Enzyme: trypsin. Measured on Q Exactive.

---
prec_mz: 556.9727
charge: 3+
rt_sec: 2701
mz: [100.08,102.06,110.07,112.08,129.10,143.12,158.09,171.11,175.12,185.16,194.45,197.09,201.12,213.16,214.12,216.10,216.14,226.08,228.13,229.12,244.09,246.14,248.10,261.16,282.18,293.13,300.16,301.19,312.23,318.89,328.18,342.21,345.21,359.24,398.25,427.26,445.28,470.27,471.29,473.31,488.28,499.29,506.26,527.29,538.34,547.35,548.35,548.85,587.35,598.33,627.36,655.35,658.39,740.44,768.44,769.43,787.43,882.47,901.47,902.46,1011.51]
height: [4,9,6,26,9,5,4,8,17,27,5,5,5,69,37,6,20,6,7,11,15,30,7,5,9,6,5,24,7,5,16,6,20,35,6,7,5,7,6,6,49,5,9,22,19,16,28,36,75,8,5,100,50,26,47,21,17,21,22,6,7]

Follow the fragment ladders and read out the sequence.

The uncharged mass of the precursor at m/z 556.9727 (3+) is 1667.896 Da.

Here is the y series, read from the C-terminus and starting from water plus a proton (19.018):
y1 175.12: +156.10 = R
y3 359.24: +184.12 = a gap that could be A + L/I
y4 488.28: +129.04 = E
y5 587.35: +99.07 = V
y6 658.39: +71.04 = A
y7 787.43: +129.04 = E
y8 901.47: +114.04 = N
Between the last y ion and the whole peptide (MH+): 767.43 = a gap, not read here

Series: b; read from: N-terminus; start: a proton (1.007):
b ion 398.25: +397.24 = a gap, not read here
b ion 527.29: +129.04 = E
b ion 598.33: +71.04 = A
b ion 655.35: +57.02 = G
b ion 768.44: +113.09 = L/I
b ion 882.47: +114.03 = N

So far the sequence reads <397.24>EAGLNEAVE<184.12>R, with masses in place of the unread parts. Read L as L or I.

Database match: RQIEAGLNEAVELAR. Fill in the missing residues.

397.24: RQI, 397.244 by calculation
184.12: LA, 184.121 by calculation
Its calculated mass is 1667.895 Da, and the precursor gives 1667.896.

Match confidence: secure, 99%
Assigned peaks: imm E at 102.06; int. GL-CO at 143.12; y1-NH3 at 158.09; int. GL at 171.11; y1 at 175.12; int. NE-CO at 216.10; int. NE-H2O at 226.08; int. LN at 228.13; int. NE at 244.09; int. EAV at 300.16; y3 at 359.24; b3 at 398.25; y4-H2O at 470.27; y4 at 488.28; b9^2 at 506.26; b4 at 527.29; y5 at 587.35; b5 at 598.33; a6 at 627.36; b6 at 655.35; y6 at 658.39; a7 at 740.44; b7 at 768.44; y7-H2O at 769.43; y7 at 787.43; b8 at 882.47; y8 at 901.47